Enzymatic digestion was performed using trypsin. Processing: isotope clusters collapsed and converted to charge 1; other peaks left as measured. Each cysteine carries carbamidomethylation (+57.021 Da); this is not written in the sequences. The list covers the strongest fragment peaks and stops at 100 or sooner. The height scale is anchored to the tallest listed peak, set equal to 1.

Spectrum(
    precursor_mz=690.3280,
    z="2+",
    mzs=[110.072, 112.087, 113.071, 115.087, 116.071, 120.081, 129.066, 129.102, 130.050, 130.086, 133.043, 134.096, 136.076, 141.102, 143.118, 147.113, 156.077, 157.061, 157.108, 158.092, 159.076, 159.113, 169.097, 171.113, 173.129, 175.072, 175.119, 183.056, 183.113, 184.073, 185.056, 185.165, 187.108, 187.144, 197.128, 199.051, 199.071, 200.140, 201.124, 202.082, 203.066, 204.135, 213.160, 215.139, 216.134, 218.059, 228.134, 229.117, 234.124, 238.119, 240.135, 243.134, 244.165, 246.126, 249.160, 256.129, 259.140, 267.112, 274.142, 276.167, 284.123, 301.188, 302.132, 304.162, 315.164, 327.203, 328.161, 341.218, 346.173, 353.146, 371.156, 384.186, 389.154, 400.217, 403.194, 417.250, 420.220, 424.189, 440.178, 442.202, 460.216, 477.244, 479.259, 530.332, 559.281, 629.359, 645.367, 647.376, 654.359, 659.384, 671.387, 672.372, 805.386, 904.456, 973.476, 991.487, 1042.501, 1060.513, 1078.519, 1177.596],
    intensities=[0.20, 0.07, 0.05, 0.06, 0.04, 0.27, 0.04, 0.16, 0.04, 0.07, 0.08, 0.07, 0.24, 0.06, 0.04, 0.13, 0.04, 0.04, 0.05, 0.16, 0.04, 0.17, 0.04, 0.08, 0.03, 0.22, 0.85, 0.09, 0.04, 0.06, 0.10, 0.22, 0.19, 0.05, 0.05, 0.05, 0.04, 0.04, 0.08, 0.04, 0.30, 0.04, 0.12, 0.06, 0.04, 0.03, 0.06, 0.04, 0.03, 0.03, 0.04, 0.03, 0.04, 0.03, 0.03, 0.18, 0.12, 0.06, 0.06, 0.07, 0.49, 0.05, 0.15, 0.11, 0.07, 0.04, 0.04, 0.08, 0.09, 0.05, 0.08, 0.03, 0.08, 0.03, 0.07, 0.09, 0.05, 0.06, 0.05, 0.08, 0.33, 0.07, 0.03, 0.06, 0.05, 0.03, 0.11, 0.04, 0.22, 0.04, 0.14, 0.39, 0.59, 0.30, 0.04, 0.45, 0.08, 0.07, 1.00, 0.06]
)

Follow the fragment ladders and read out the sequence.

The uncharged mass of the precursor at m/z 690.3280 (2+) is 1378.641 Da.

y series, reading in from the C-terminus, initial value water plus a proton (19.018):
y1 175.119: +156.101 = R
y2 304.162: +129.043 = E
y3 417.250: +113.088 = L/I
y4 530.332: +113.082 = L/I
y6 805.386: +275.054 = perhaps C(+57.02) + D (order unknown)
y7 904.456: +99.070 = V
y8 991.487: +87.031 = S
y9 1078.519: +87.032 = S
y10 1177.596: +99.077 = V
The last y ion falls 202.05 short of MH+, which corresponds to perhaps D + S (order unknown)

b series, read from the N-terminus, starting from a proton (1.007):
b2 203.066: +202.059 = perhaps A + M, or D + S (order unknown)
b3 302.132: +99.066 = V

So far the sequence reads {202.059}VSSV{275.054}LLER, with masses in place of the unread parts. L stands for leucine or isoleucine, which have the same mass.

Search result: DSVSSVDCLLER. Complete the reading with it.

The gap of 202.059 is DS, calculated 202.059.
The gap of 275.054 is DC[+57.0215], calculated 275.058.
Calculated mass 1378.640 Da; observed 1378.641 Da.

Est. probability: 99%
Peaks accounted for:
175.119  y1
304.162  y2
417.250  y3
530.332  y4
805.386  y6
403.194  y6(2+)
904.456  y7
991.487  y8
1078.519  y9
1177.596  y10
203.066  b2
302.132  b3
157.108  y1-18
158.092  y1-17
400.217  y3-17
973.476  y8-18
1060.513  y9-18
185.056  b2-18
284.123  b3-18
371.156  b4-18
175.072  a2
274.142  a3
159.113  int. SV-28
169.097  int. SV-18
187.108  int. SV
215.139  int. LE-28
243.134  int. LE
112.087  imm R-17
133.043  imm C(cam)